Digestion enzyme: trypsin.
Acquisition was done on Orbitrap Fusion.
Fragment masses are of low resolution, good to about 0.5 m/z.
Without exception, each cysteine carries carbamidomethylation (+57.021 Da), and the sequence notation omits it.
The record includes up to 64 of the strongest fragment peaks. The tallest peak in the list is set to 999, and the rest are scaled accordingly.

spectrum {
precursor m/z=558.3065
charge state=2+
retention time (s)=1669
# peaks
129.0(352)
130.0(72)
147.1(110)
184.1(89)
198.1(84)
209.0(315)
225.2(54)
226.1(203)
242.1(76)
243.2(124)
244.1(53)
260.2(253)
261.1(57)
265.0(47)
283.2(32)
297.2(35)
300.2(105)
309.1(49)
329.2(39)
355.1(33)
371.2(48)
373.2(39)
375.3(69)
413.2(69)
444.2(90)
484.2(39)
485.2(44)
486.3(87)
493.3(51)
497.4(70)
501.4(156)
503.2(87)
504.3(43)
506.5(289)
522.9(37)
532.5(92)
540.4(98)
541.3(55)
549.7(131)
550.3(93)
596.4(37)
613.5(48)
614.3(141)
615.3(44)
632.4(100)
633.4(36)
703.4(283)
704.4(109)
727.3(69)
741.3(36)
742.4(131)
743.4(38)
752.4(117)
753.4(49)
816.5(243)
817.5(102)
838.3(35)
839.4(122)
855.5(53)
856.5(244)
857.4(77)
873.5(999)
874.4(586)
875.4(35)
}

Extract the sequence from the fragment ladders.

Precursor (2+) at m/z 558.3065: neutral mass 1114.598 Da.

The y-ion series, read from the C-terminus, with a start of 19.018 (water plus a proton):
y1 147.1: +128.1 = K/Q
y2 260.2: +113.1 = L/I
y3 375.3: +115.1 = D
y4 503.2: +127.9 = K/Q
y5 632.4: +129.2 = E
y6 703.4: +71.0 = A
y7 816.5: +113.1 = L/I
y8 873.5: +57.0 = G
Subtracting the last y ion from MH+: 242.1 = a gap consistent with E + L/I, or K/Q + N

b ladder, read from the N-terminal end, beginning with a proton (1.007):
b2 243.2: +242.2 = a gap consistent with E + L/I, or K/Q + N
b3 300.2: +57.0 = G
b4 413.2: +113.0 = L/I
b5 484.2: +71.0 = A
b6 613.5: +129.3 = E
b7 741.3: +127.8 = K/Q
b8 856.5: +115.2 = D
What is left from the last b ion to MH+ less water: 241.1 = a gap consistent with K/Q + L/I

The steps fix [242.2]GLAE(K/Q)DL(K/Q), where a mass stands for residues that they leave open. Mass does not tell L from I, so L stands for either.

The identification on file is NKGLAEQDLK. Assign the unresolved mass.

NK accounts for the 242.2 gap (calc. 242.138).
The peptide's calculated mass is 1114.598 Da.

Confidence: 99%
Fragment matches: y1-H2O+ 129.0, y1+ 147.1, b2-H2O+ 225.2, b2-NH3+ 226.1, y2-H2O+ 242.1, b2+ 243.2, y2+ 260.2, b3-NH3+ 283.2, b3+ 300.2, y3+ 375.3, b4+ 413.2, b5+ 484.2, y4-NH3+ 486.3, y9++ 501.4, y4+ 503.2, parent-H2O++ 549.7, b6-NH3+ 596.4, b6+ 613.5, y5-H2O+ 614.3, y5+ 632.4, y5+ isotope 633.4, y6+ 703.4, y6+ isotope 704.4, b7+ 741.3, y7+ 816.5, y7+ isotope 817.5, b8-NH3+ 839.4, y8-H2O+ 855.5, b8+ 856.5, b8+ isotope 857.4, y8+ 873.5, y8+ isotope 874.4